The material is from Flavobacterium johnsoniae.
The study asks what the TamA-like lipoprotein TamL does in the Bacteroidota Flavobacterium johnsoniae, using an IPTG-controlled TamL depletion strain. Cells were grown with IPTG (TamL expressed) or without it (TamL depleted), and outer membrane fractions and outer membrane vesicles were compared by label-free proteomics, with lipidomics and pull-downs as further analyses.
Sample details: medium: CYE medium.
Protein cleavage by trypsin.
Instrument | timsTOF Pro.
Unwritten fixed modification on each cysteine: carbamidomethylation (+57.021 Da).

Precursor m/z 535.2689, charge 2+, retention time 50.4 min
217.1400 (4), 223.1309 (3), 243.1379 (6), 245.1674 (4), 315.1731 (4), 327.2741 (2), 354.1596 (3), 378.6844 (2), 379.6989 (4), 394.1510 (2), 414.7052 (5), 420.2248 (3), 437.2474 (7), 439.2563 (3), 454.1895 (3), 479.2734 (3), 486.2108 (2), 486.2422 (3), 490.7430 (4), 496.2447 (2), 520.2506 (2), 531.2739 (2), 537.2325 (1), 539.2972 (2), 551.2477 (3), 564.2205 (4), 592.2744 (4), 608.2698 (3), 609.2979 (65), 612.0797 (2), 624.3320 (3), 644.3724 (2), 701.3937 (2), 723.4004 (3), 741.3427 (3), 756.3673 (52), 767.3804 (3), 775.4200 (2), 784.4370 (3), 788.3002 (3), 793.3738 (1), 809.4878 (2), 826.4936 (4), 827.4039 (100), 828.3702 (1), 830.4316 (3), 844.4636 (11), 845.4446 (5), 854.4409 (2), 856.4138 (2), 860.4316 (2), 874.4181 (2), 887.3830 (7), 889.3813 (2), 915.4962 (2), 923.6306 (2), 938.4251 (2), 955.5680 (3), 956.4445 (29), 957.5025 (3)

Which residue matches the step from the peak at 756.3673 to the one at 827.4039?
Observed difference: 71.0366. Matching residue: alanine (A). Residue mass: 71.0371.

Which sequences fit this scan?
IEAFGDYVR
How sure: 99%

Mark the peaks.
y6^2 = 378.68, y3-17 = 420.22, y3 = 437.25, y5-17 = 592.27, y5 = 609.30, y6 = 756.37, y7 = 827.40, y8-18 = 938.43, y8 = 956.44

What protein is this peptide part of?
DNA-binding response regulator (BKM63_14850, A0A1J7BT61), residues 151 to 159 (shared; other genes: 1).

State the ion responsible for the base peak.
m/z 827.4039 is due to y7, that is, the last 7 residues (AFGDYVR), charge 1+.

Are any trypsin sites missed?
No, none.